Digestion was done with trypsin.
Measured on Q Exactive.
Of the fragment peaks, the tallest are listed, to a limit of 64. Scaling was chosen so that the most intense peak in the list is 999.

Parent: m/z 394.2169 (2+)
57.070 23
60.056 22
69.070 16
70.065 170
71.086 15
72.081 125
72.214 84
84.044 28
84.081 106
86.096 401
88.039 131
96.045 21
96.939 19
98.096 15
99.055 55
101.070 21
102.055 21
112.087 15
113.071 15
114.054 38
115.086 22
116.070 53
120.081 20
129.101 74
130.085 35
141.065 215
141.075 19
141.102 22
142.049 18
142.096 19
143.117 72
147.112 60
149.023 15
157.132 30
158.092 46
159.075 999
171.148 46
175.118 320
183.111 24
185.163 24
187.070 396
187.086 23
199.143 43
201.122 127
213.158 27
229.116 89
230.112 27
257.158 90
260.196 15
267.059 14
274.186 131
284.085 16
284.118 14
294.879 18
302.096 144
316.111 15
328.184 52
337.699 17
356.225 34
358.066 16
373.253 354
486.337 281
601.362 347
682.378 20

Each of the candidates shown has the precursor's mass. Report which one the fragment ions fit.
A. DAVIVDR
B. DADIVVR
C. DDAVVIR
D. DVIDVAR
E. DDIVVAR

DADIVVR, candidate B.

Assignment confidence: 98%
Fragment matches:
72.081,immonium V
86.096,immonium L/I
88.039,a1
112.087,immonium R-NH3
158.092,y1-NH3
159.075,a2
171.148,internal VV-CO
175.118,y1
185.163,internal IV-CO
187.070,b2
199.143,internal VV
201.122,internal DI-CO
213.158,internal IV
229.116,internal DI
257.158,y2-NH3
274.186,y2
284.085,b3-H2O
302.096,b3
328.184,internal DIV
356.225,y3-NH3
373.253,y3
486.337,y4
601.362,y5